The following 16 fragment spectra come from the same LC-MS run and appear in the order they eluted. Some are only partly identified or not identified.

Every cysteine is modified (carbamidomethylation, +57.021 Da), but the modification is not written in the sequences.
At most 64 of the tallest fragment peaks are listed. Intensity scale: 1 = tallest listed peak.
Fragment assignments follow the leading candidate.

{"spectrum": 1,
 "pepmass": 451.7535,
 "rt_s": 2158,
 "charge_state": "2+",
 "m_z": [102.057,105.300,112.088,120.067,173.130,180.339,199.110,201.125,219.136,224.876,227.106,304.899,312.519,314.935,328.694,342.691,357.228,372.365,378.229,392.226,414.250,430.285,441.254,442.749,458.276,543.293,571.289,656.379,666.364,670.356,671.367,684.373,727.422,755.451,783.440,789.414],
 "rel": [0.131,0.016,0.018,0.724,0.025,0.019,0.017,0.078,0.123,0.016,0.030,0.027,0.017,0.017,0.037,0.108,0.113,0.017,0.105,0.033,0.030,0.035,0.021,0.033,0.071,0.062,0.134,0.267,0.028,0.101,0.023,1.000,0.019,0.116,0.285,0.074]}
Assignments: 120.067 y1; 219.136 y2; 789.414 y7; 201.125 b2; 357.228 b3; 458.276 b4; 684.373 b6; 342.691 b6(2+); 783.440 b7; 392.226 b7(2+); 102.057 y1-H2O; 441.254 b4-NH3; 666.364 b6-H2O; 173.130 a2; 430.285 a4; 656.379 a6; 755.451 a7; 442.749 parent-H2O(2+); 199.110 int(TP); 227.106 int(PE); 112.088 imm R-NH3
Possible sequences:
1) ISRTPEVT, highly likely, 90%

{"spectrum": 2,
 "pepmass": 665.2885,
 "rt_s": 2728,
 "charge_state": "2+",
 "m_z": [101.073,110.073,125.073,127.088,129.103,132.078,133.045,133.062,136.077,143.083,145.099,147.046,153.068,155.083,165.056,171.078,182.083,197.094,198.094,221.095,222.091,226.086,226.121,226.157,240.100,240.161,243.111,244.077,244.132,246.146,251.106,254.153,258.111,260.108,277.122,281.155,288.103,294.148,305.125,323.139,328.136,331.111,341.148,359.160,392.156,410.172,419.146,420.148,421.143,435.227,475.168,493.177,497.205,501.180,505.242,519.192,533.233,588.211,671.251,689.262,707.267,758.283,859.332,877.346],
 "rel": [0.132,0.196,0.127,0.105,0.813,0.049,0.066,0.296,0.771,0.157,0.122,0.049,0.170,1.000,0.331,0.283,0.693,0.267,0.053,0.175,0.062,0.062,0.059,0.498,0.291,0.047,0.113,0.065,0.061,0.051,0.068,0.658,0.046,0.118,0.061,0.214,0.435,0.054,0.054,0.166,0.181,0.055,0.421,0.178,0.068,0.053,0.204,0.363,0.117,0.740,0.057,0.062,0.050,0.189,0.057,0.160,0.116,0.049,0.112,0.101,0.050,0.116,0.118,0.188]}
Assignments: 182.083 y1; 281.155 y2; 435.227 y4; 171.078 b2; 258.111 b3; 359.160 b4; 519.192 b5; 707.267 b7; 153.068 b2-H2O; 240.100 b3-H2O; 341.148 b4-H2O; 501.180 b5-H2O; 588.211 b6-H2O; 689.262 b7-H2O; 877.346 b9-H2O; 143.083 a2; 254.153 int(PGV); 133.045 imm C(cam); 136.077 imm Y
Possible sequences:
1) [Delta:H(2)C(2)]-GSSTCSTSTPGVY, highly likely, 90%

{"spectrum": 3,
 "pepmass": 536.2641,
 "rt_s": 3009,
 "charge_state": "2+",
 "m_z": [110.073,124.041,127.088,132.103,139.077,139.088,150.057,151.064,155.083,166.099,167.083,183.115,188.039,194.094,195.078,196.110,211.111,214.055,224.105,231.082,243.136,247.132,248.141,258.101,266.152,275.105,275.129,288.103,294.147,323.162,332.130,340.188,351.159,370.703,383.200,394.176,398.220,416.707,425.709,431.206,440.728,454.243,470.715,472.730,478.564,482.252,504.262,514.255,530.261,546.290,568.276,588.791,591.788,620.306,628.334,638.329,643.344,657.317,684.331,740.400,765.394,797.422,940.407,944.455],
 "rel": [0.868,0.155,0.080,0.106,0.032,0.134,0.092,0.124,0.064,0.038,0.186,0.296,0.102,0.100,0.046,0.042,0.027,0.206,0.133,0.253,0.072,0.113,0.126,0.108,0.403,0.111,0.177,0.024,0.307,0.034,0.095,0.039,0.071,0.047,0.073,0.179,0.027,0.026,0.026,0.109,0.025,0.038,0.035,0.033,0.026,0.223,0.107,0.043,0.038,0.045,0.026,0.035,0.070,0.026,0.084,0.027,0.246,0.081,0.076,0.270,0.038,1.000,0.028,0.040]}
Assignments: 132.103 y1; 546.290 y4; 643.344 y5; 740.400 y6; 370.703 y6(2+); 797.422 y7; 944.455 y8; 472.730 y8(2+); 275.105 b2; 332.130 b3; 470.715 b8(2+); 243.136 y2-H2O; 211.111 b2-CH4SO; 504.262 parent-CH4SO(2+)
Possible sequences:
1) [Delta:H(2)C(2)]-TM[Oxidation]GPPREEL, highly likely, 85%

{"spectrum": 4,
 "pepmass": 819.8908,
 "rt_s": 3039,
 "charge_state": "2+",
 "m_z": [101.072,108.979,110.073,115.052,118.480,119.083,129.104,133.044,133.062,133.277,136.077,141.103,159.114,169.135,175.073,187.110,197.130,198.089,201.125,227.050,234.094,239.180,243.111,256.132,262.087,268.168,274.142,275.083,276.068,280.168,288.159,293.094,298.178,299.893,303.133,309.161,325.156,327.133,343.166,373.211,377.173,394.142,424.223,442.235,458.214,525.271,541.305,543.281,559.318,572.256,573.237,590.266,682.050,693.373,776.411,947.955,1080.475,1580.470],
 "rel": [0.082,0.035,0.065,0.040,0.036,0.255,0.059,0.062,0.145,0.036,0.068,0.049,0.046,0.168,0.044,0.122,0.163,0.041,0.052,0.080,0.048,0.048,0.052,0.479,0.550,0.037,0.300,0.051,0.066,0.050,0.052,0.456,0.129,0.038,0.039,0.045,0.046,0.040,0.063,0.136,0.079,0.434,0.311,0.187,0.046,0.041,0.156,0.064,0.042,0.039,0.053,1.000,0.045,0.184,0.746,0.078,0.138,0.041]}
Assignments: 133.062 y1; 293.094 y2; 394.142 y3; 590.266 y5; 1080.475 y10; 175.073 b2; 274.142 b3; 373.211 b4; 559.318 b6; 115.052 y1-H2O; 275.083 y2-H2O; 276.068 y2-NH3; 572.256 y5-H2O; 573.237 y5-NH3; 256.132 b3-H2O; 442.235 b5-H2O; 541.305 b6-H2O; 159.114 int(SV-CO); 169.135 int(PV-CO); 187.110 int(SV); 197.130 int(PV); 201.125 int(VT); 234.094 int(TC-CO); 262.087 int(TC); 280.168 int(PVT-H2O); 288.159 int(SVT); 298.178 int(PVT); 303.133 int(SSQ); 458.214 int(PVTC); 101.072 imm Q; 133.044 imm C(cam)
Possible sequences:
1) SSVVSVTSSSQPVTCN, almost certain, 99%

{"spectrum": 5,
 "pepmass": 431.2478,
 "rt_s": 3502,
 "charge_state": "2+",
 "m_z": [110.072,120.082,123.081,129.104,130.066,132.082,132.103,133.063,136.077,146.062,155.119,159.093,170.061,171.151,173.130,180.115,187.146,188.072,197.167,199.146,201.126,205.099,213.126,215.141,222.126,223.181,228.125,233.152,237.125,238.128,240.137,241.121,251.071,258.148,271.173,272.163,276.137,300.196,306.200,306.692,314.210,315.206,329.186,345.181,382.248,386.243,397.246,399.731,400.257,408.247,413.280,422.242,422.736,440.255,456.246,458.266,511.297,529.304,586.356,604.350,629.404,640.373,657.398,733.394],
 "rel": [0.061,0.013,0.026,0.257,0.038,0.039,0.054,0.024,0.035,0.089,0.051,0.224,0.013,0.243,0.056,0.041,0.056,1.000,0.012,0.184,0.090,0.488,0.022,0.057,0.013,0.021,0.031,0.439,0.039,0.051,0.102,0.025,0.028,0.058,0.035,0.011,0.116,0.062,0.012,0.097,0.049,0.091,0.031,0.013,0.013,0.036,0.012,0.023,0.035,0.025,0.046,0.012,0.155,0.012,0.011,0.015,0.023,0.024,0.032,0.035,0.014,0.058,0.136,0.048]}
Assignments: 205.099 y1; 604.350 y5; 201.126 b2; 258.148 b3; 345.181 b4; 657.398 b7; 240.137 b3-H2O; 456.246 b5-NH3; 640.373 b7-NH3; 173.130 a2; 629.404 a7; 422.242 parent-H2O(2+); 422.736 parent-NH3(2+); 400.257 int(SKAL); 159.093 imm W
Possible sequences:
1) TVGSKALW, about even, 60%
2) AVSKTVAW, less likely, 5%
More than one peptide fits the precursor and some of the fragments.

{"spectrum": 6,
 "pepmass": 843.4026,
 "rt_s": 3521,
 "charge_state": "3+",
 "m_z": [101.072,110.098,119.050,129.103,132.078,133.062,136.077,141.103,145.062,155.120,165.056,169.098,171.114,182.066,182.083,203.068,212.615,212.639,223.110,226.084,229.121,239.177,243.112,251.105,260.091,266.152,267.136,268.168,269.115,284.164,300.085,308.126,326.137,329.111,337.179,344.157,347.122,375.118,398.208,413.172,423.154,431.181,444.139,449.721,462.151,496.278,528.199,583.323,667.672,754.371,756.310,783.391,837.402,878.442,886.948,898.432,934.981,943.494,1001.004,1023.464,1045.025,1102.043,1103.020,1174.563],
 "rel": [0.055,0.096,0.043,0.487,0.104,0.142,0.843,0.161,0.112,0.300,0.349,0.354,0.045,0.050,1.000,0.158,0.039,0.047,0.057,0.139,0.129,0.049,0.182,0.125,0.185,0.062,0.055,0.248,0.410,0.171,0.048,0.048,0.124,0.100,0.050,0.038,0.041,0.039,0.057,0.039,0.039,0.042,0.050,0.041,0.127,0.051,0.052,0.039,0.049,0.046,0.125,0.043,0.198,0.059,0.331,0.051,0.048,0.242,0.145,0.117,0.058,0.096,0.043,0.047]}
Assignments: 182.083 y1; 269.115 y2; 326.137 y3; 528.199 y5; 756.310 y7; 1023.464 y10; 284.164 b2; 398.208 b3; 583.323 b5; 898.432 b8; 449.721 b8(2+); 886.948 b16(2+); 943.494 b17(2+); 1001.004 b18(2+); 1102.043 b20(2+); 251.105 y2-H2O; 308.126 y3-H2O; 423.154 y4-H2O; 266.152 b2-H2O; 267.136 b2-NH3; 878.442 b16-NH3(2+); 934.981 b17-NH3(2+); 141.103 int(PA-CO); 145.062 int(GS); 169.098 int(PA); 171.114 int(AV); 203.068 int(DS); 229.121 int(LD); 260.091 int(SDG); 268.168 int(PAV); 347.122 int(SDGS); 375.118 int(DSDG); 431.181 int(LDSD); 496.278 int(PAVLD); 136.077 imm Y
Possible sequences:
1) [Delta:H(2)C(2)]-EKNGKAEDNYKTTPAVLDSDGSY, highly likely, 85%

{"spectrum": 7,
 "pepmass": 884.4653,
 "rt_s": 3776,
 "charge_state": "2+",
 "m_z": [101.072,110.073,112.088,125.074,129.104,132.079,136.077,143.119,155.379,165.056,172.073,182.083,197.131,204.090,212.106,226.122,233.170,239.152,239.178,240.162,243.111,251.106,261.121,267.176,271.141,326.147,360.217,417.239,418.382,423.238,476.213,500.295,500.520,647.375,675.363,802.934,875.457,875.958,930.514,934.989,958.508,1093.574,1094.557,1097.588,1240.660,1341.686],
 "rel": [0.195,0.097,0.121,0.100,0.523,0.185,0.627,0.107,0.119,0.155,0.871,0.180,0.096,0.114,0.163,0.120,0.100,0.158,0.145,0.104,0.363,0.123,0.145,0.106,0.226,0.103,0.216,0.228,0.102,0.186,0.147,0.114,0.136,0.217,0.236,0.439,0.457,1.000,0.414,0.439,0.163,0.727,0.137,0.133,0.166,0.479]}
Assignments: 182.083 y1; 1093.574 y10; 1341.686 y12; 172.073 b2; 271.141 b3; 675.363 b6; 1097.588 b10-NH3; 875.457 parent-H2O(2+); 875.958 parent-NH3(2+); 101.072 imm Q; 112.088 imm R-NH3; 136.077 imm Y
Possible sequences:
1) NGVRTFPSVRQSSGLY, highly likely, 90%

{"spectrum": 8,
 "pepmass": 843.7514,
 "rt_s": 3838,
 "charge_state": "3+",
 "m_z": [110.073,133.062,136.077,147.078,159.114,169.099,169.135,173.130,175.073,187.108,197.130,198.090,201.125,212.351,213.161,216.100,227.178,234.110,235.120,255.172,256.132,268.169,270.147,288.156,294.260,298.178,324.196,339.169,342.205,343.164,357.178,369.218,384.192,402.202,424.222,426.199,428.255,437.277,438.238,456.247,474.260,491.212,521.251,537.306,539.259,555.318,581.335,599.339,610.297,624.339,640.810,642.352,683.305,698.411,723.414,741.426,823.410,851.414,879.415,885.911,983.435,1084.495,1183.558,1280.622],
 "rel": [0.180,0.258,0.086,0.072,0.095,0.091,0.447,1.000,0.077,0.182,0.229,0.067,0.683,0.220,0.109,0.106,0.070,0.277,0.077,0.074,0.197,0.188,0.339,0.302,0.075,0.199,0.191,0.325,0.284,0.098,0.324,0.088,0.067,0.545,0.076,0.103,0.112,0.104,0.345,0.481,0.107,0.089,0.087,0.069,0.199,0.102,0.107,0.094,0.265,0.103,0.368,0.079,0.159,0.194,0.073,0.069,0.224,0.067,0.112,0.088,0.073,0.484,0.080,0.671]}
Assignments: 133.062 y1; 234.110 y2; 402.202 y4; 539.259 y5; 610.297 y6; 823.410 y8; 983.435 y9; 1084.495 y10; 1183.558 y11; 1280.622 y12; 640.810 y12(2+); 885.911 y17(2+); 201.125 b2; 288.156 b3; 474.260 b5; 216.100 y2-H2O; 384.192 y4-H2O; 521.251 y5-H2O; 270.147 b3-H2O; 357.178 b4-H2O; 456.247 b5-H2O; 555.318 b6-H2O; 642.352 b7-H2O; 741.426 b8-H2O; 173.130 a2; 147.078 int(SS-CO); 159.114 int(SV-CO); 169.099 int(PA); 169.135 int(PV-CO); 175.073 int(SS); 187.108 int(SV); 197.130 int(PV); 235.120 int(HP); 298.178 int(PVT); 110.073 imm H
Possible sequences:
1) SLSSVVSVTSSSQPVTCNVAHPATN, almost certain, 99%

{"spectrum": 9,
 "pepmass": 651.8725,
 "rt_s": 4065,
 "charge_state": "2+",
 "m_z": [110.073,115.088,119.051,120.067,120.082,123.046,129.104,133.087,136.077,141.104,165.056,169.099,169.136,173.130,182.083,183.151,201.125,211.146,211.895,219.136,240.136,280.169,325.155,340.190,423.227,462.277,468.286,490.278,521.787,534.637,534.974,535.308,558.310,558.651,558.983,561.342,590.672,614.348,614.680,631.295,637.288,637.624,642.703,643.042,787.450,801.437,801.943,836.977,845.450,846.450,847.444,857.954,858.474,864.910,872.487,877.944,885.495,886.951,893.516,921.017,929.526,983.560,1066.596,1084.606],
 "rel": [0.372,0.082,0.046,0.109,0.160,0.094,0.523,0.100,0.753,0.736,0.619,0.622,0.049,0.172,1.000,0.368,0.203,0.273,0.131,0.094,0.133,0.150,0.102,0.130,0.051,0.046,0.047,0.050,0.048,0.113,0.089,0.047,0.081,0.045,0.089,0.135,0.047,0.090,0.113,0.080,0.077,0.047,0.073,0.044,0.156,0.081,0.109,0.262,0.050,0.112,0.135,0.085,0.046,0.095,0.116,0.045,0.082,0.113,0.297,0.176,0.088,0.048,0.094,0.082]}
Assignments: 120.067 y1; 219.136 y2; 561.342 b5; 787.450 b7; 983.560 b9; 1084.606 b10; 201.125 y2-H2O; 211.146 b2-NH3; 1066.596 b10-H2O; 136.077 imm Y
Possible sequences:
1) VKGYLPEPVTVT, highly likely, 90%

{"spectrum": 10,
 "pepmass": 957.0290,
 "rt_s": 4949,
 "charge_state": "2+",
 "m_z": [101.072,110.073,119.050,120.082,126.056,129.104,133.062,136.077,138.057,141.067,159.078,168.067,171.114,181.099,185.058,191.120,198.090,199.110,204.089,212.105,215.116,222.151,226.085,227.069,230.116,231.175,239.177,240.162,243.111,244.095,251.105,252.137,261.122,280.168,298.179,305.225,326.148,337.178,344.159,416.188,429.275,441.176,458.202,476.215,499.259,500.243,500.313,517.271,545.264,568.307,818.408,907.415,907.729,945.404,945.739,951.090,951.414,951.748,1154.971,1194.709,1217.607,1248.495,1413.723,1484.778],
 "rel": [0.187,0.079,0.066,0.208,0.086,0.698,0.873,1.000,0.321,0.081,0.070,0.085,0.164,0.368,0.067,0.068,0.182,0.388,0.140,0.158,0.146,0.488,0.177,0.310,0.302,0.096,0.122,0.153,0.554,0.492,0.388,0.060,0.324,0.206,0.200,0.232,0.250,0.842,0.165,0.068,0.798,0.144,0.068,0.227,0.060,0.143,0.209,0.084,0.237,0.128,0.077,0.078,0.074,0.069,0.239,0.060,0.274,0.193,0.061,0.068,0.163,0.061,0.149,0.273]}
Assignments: 231.175 y2; 429.275 y4; 500.313 y5; 1194.709 y12; 818.408 b9; 1217.607 b13; 1413.723 b15; 1484.778 b16; 191.120 a2; 120.082 imm F
Possible sequences:
1) AFGGGTEVVVKGDPVAPTVL, more likely than not, 70%

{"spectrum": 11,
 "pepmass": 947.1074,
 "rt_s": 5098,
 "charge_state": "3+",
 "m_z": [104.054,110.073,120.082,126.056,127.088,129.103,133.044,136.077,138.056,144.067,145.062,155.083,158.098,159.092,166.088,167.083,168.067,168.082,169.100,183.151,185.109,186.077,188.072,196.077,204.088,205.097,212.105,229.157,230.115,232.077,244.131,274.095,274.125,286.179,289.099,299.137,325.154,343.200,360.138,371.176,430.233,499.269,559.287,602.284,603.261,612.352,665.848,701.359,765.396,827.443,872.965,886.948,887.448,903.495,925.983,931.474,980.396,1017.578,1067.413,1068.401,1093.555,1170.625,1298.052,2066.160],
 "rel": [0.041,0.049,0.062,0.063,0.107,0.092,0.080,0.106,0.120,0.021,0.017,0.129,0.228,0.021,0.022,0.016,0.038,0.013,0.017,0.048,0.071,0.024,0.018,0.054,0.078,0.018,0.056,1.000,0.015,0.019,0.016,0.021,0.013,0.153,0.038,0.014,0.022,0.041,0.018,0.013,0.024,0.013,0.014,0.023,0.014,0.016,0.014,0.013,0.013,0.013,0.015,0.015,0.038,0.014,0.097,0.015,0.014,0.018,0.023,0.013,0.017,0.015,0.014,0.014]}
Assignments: 229.157 y2; 286.179 y3; 343.200 y4; 430.233 y5; 602.284 y7; 980.396 y10; 1067.413 y11; 371.176 b3; 499.269 b4; 612.352 b5; 1170.625 b10; 665.848 b11(2+); 701.359 b12(2+); 765.396 b14(2+); 886.948 b17(2+); 185.109 a1; 127.088 int(GP-CO); 145.062 int(SG); 155.083 int(GP); 212.105 int(GGP); 232.077 int(CA); 244.131 int(KD); 274.125 int(IC); 289.099 int(CAG); 299.137 int(SGGP); 360.138 int(CAGA); 104.054 imm M; 133.044 imm C(cam); 159.092 imm W
Possible sequences:
1) [Delta:H(2)C(2)]-WGTKIKDAMICAGASGVSSCMGDSGGPL, more likely than not, 80%

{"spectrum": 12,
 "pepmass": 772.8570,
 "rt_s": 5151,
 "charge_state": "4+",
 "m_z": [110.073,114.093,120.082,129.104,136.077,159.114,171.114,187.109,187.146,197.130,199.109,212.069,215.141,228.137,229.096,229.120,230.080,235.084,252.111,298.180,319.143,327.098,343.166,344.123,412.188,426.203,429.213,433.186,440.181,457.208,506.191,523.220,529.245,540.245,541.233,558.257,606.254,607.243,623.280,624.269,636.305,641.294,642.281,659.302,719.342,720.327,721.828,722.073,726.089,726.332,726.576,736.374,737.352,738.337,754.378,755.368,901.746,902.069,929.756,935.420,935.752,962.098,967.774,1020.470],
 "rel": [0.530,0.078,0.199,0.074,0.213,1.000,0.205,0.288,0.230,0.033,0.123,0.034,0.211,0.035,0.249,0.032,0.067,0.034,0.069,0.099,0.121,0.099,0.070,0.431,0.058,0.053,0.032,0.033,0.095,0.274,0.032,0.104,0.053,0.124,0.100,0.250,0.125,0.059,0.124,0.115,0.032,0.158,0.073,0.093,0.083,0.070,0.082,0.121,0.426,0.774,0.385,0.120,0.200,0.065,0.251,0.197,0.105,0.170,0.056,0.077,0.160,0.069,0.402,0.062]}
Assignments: 319.143 y2; 433.186 y3; 754.378 y6; 1020.470 y8; 901.746 y22(3+); 935.420 y23(3+); 967.774 y24(3+); 187.109 b2; 737.352 y6-NH3; 159.114 a2; 298.180 int(VPT); 110.073 imm H; 120.082 imm F; 136.077 imm Y; 935.752 y23(3+) M+1
Possible sequences:
1) SVPTSEWQRGDVFTCSVMHEALHNHY via the M+1 peak, highly likely, 90%

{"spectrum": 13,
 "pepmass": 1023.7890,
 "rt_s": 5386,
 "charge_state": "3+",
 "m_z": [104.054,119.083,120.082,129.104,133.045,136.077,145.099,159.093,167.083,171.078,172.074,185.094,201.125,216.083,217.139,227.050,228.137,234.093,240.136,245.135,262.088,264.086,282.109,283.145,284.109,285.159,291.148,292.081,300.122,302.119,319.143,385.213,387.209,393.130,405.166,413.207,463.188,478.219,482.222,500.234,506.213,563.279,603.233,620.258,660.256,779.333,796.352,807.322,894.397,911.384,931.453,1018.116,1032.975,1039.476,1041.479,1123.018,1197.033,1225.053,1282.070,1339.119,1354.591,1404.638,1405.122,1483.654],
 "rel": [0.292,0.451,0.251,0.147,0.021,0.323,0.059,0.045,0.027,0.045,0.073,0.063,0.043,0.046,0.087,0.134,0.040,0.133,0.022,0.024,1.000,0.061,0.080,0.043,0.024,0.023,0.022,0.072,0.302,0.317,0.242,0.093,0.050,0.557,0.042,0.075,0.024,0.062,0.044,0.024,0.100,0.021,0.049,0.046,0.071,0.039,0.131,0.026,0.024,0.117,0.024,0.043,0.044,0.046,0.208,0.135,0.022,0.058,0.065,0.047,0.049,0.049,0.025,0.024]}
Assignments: 796.352 y7; 911.384 y8; 1039.476 y9; 1354.591 y11; 1483.654 y12; 1041.479 y18(2+); 1123.018 y19(2+); 1225.053 y21(2+); 1282.070 y22(2+); 262.088 b2; 393.130 b3; 506.213 b4; 620.258 b5; 779.333 y7-NH3; 1032.975 y18-NH3(2+); 603.233 b5-NH3; 660.256 b6-NH3; 807.322 b7-NH3; 234.093 a2; 478.219 a4; 167.083 int(PS-H2O); 172.074 int(NG); 185.094 int(PS); 201.125 int(IS); 217.139 int(MI-CO); 228.137 int(IN); 245.135 int(MI); 264.086 int(CM-CO); 282.109 int(PSD-H2O); 285.159 int(ING); 292.081 int(CM); 300.122 int(PSD); 319.143 int(NGF); 405.166 int(CMI); 413.207 int(PSDI); 463.188 int(YPSD); 104.054 imm M; 120.082 imm F; 133.045 imm C(cam); 136.077 imm Y; 159.093 imm W
Possible sequences:
1) TCMINGFYPSDISVEWEKN[Deamidated]GKAEDNY via the M+1 peak, highly likely, 90%

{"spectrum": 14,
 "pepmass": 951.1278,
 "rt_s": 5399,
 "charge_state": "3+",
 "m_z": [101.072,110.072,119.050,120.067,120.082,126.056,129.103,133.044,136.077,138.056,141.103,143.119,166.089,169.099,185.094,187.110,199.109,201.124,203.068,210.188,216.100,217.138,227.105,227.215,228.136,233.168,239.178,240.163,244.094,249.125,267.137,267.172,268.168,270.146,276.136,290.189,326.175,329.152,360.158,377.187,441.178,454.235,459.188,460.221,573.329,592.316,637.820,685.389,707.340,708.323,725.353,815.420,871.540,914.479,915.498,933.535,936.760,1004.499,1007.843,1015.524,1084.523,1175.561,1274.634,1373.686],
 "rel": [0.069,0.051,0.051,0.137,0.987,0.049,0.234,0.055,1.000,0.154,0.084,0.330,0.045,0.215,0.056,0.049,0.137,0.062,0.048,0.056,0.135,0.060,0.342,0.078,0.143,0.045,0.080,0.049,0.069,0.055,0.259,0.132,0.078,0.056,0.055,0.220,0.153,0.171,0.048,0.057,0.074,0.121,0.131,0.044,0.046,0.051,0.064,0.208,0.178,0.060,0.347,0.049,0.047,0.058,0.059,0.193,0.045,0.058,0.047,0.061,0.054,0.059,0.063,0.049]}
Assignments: 120.067 y1; 267.137 y2; 815.420 b7; 914.479 b8; 1015.524 b9; 1175.561 b10; 1274.634 b11; 637.820 b11(2+); 1373.686 b12; 249.125 y2-H2O; 377.187 y3-H2O; 217.138 a2; 326.175 int(PEV); 454.235 int(PEVQ); 101.072 imm Q; 120.082 imm F; 133.044 imm C(cam)
Possible sequences:
1) MISRTPEVTCVVVDVSQDDPEVQFT, highly likely, 90%

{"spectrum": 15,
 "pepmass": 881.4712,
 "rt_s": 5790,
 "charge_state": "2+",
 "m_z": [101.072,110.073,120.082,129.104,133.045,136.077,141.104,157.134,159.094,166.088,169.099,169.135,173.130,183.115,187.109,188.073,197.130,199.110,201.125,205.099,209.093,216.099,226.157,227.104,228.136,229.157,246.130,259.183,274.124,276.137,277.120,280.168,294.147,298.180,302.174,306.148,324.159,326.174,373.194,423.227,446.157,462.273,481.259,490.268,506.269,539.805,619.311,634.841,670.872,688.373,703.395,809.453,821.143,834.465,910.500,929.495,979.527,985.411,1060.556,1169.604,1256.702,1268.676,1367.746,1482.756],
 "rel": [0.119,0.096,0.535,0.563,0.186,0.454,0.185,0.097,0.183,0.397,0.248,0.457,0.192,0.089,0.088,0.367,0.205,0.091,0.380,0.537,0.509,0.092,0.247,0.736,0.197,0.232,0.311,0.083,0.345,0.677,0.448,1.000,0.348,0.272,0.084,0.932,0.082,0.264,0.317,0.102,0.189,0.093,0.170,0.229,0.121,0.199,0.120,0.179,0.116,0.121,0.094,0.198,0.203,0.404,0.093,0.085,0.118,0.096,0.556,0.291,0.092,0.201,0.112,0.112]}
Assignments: 205.099 y1; 306.148 y2; 506.269 y4; 274.124 b2; 373.194 b3; 834.465 b7; 1060.556 b9; 1256.702 b11; 133.045 a1; 246.130 a2; 280.168 int(PVT-H2O); 298.180 int(PVT); 302.174 int(TVT); 324.159 int(PEP); 326.174 int(EPV); 423.227 int(PEPV); 462.273 int(KGYL); 136.077 imm Y; 159.094 imm W
Possible sequences:
1) CLVKGYLPEPVTVTW, almost certain, 99%

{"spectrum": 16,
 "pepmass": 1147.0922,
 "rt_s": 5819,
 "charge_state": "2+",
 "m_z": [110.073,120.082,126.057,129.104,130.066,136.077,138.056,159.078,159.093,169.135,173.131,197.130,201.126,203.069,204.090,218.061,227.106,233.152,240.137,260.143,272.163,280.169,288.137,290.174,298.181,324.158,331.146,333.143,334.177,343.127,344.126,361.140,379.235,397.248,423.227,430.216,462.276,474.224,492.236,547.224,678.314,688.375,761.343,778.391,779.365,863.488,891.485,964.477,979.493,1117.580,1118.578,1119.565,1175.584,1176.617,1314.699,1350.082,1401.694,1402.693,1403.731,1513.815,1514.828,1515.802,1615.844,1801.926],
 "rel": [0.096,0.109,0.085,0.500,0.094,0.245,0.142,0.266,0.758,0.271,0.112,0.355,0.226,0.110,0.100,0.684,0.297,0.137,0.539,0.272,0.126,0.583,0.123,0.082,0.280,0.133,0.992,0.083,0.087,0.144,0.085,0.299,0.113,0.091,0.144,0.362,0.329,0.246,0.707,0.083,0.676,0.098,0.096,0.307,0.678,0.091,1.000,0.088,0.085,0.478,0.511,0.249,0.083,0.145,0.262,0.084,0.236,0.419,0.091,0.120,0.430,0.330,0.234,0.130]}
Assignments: 233.152 y2; 290.174 y3; 492.236 y5; 678.314 y6; 779.365 y7; 979.493 y9; 1401.694 y13; 218.061 b2; 331.146 b3; 430.216 b4; 778.391 b7; 891.485 b8; 1117.580 b10; 1513.815 b14; 272.163 y3-H2O; 474.224 y5-H2O; 761.343 y7-H2O; 863.488 a8; 159.078 int(GT); 169.135 int(PV-CO); 173.131 int(VT-CO); 197.130 int(PV); 201.126 int(VT); 203.069 int(N[Deamidated]S); 227.106 int(PE); 260.143 int(TW-CO); 280.169 int(PVT-H2O); 288.137 int(TW); 298.181 int(PVT); 324.158 int(PEP); 334.177 int(GYL); 361.140 int(N[Deamidated]SGT); 397.248 int(PVTV); 423.227 int(PEPV); 462.276 int(KGYL); 136.077 imm Y; 159.093 imm W; 1118.578 b10 M+1; 1402.693 y13 M+1; 1514.828 b14 M+1
Possible sequences:
1) GCLVKGYLPEPVTVTWN[Deamidated]SGTL via the M+1 peak, highly likely, 90%

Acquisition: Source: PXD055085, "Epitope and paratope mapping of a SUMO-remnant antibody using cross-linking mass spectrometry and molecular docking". The sample was taken from Oryctolagus sp. 'Rabbit_OD'. The study characterises a rabbit SUMO-remnant antibody that enriches peptides carrying the NQTGG remnant. It uses de novo sequencing of the antibody after digestion with different proteases, and cross-linking of the antibody with NQTGG-containing peptides, to map the paratope and key residues in the complementarity-determining regions. Sample details: material: purified SUMO-remnant antibody; treatment: cross-linked with NQTGG peptide (DSS). The protein sample was treated with chymotrypsin for digestion.